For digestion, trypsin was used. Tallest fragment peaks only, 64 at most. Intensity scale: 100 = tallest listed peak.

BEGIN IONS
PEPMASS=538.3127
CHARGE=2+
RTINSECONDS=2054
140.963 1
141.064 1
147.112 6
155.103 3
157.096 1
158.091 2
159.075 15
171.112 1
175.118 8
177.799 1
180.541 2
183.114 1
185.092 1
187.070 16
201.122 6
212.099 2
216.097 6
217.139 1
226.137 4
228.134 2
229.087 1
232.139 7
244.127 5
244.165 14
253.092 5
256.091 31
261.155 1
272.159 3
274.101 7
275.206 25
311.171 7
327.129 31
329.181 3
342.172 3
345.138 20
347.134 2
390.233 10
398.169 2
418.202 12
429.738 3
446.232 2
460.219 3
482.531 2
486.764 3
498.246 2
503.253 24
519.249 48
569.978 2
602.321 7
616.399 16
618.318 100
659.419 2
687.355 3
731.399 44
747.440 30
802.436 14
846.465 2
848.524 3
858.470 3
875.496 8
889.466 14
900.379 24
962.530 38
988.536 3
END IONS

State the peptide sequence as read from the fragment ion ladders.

Charge 2+ and m/z 538.3127 put the neutral mass of the precursor at 1074.611 Da.

y series read C-terminus first; origin at water plus a proton (19.018):
y1 147.112: +128.094 = K
y2 275.206: +128.094 = K
y3 390.233: +115.027 = D
y5 616.399: +226.166 = maybe L/I + L/I
y6 747.440: +131.041 = M
y7 875.496: +128.056 = Q
y8 962.530: +87.034 = S
Beyond the last y ion, up to the whole peptide (MH+): 113.09 = L/I

b ladder (N-terminus first), start = proton (1.007):
b2 201.122: +200.115 = a gap, perhaps L/I + S, or T + V
b3 329.181: +128.059 = Q
b4 460.219: +131.038 = M

Putting the steps together: LSQM<226.166>DKK. This is not a full sequence. Any L could be I.

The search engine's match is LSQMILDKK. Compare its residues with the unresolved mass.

IL accounts for the 226.166 gap (calc. 226.168).
Peptide mass: 1074.611 Da (calculated).

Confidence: 0.99
Fragment assignments: 147.112: y1, 183.114: b2-H2O, 201.122: b2, 275.206: y2, 311.171: b3-H2O, 329.181: b3, 347.134: internal SQM, 390.233: y3, 429.738: y7-NH3 2+, 460.219: b4, 616.399: y5, 747.440: y6, 858.470: y7-NH3, 875.496: y7, 962.530: y8